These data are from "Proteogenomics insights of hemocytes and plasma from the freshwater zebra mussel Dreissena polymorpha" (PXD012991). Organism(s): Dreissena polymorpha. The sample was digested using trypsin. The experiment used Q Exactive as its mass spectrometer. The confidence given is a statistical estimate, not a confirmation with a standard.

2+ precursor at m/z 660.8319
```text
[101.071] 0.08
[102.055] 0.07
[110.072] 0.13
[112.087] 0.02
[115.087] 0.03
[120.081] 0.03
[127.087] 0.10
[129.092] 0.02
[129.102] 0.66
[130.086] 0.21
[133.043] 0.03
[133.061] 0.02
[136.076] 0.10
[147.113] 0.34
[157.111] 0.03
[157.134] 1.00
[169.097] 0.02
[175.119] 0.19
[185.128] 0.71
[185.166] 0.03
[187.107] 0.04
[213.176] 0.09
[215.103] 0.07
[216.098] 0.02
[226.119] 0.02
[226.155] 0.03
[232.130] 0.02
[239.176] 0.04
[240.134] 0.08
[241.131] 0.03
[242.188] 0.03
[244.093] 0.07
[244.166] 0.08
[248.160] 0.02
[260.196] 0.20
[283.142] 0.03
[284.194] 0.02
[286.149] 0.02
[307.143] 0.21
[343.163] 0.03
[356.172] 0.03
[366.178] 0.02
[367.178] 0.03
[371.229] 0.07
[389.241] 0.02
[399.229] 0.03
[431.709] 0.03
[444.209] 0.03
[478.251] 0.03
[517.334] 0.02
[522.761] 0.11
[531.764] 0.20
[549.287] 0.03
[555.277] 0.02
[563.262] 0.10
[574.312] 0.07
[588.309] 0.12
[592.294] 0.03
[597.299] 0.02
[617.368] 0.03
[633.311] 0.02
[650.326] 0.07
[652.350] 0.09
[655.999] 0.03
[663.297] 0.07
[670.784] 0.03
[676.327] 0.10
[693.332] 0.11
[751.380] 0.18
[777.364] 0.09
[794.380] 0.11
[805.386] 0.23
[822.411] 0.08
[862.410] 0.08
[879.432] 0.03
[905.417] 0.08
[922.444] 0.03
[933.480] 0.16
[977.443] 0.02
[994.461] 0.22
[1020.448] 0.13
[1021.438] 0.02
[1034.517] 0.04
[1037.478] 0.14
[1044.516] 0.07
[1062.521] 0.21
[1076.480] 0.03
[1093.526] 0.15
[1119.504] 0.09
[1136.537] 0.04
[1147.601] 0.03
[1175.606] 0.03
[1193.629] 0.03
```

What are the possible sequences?
  AIVDQTTNK(carb)C(cam)K	90%

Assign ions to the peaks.
101.071 [imm(Q)], 129.102 [y1-H2O], 130.086 [y1-NH3], 133.043 [imm(C(cam))], 147.113 [y1], 157.134 [a2], 185.128 [b2], 284.194 [b3], 307.143 [y2], 343.163 [internal-VDQ], 371.229 [a4], 399.229 [b4], 444.209 [internal-VDQT], 478.251 [y3], 592.294 [y4], 693.332 [y5], 777.364 [y6-NH3], 794.380 [y6], 905.417 [y7-NH3], 922.444 [y7], 1020.448 [y8-NH3], 1037.478 [y8], 1119.504 [y9-NH3], 1136.537 [y9]

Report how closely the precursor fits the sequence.
m/z calculated: 660.8325. Resulting error: -0.8 ppm.

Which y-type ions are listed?
y1, y2, y3, y4, y5, y6, y7, y8 and y9.

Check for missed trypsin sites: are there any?
No missed sites.

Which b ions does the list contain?
b2, b3 and b4.